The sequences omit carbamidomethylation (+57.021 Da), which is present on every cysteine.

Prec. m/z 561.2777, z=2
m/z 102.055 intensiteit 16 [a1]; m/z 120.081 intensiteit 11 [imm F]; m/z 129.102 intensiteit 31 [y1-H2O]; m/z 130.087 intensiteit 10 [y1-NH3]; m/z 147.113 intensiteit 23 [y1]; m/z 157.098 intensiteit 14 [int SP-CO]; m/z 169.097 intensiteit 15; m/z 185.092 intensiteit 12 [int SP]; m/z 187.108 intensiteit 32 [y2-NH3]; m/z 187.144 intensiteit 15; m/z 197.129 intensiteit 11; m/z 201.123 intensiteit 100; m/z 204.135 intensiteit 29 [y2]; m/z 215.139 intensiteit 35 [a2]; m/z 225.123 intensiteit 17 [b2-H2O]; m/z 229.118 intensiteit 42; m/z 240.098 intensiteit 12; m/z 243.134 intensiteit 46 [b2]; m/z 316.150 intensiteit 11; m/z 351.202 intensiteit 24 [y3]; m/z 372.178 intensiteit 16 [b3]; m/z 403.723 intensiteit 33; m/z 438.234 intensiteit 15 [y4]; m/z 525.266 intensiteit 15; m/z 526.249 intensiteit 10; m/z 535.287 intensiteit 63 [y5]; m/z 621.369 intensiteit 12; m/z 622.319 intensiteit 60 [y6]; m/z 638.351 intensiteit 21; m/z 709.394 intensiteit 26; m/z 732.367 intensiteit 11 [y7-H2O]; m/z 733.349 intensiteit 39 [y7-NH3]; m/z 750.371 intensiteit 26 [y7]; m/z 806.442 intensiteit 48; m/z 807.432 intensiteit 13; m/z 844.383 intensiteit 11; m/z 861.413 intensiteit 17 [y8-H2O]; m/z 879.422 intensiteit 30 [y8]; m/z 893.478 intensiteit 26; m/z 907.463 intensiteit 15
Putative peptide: (fo)-TIEQSPSFGK (high, 85%)
Modifications: formylation on the N-terminus
Formula: C49H76N12O18
Backbone bonds with an ion: 8 of 9
Source protein: ATP synthase subunit gamma, mitochondrial (ATP3, P38077)
Location: 220-229
Protein's organism: Saccharomyces cerevisiae
Residues the ladder does not order: T1-I2

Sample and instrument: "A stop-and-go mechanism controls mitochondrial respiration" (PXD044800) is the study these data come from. The specimen is from Saccharomyces cerevisiae. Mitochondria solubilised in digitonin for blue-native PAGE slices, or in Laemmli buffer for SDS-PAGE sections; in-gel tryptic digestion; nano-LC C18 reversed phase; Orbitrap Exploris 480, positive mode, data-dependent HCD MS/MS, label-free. Sample details: material: mitochondria. The protease here was trypsin. Acquisition instrument: Orbitrap Exploris 480.